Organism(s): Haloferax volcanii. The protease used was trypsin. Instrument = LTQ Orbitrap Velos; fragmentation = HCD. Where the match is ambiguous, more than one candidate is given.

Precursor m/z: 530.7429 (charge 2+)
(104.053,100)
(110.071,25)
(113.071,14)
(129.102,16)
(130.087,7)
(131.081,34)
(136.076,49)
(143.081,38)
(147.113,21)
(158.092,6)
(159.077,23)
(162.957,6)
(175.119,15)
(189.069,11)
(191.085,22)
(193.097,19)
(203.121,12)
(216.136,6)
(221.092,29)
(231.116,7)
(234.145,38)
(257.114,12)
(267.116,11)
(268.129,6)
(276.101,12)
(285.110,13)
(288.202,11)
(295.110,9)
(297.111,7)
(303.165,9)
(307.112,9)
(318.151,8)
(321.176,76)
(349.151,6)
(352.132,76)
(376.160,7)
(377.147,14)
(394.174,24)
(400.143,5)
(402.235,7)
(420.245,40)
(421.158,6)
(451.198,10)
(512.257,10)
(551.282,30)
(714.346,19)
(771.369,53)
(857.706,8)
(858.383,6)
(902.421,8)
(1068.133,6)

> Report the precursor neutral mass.
1059.471 Da, i.e. (m/z − 1.00728) × 2.

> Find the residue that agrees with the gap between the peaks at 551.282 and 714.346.
Here the gap is 163.064, a match for tyrosine (Y) with its residue mass of 163.063.

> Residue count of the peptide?
Peptide length = 10 residues.

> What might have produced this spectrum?
ASMGYMVSSK
Posterior probability: 0.99

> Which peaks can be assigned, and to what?
immonium M: 104.053
y1-H2O: 129.102
y1-NH3: 130.087
a2: 131.081
immonium Y: 136.076
y1: 147.113
b2: 159.077
int MG: 189.069
int GY-CO: 193.097
int MV-CO: 203.121
y2-H2O: 216.136
int GY: 221.092
int MV: 231.116
y2: 234.145
int YM-CO: 267.116
int SMG: 276.101
int YM: 295.110
y3-H2O: 303.165
y3: 321.176
int MGY: 352.132
y4-H2O: 402.235
y4: 420.245
int GYMV: 451.198
y5: 551.282
y6: 714.346
y7: 771.369
y8: 902.421

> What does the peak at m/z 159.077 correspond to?
At m/z 159.077: b2, corresponding to the first 2 residues (AS), charge 1+.

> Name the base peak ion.
Ion immonium M is the peak at m/z 104.053: the immonium ion of methionine.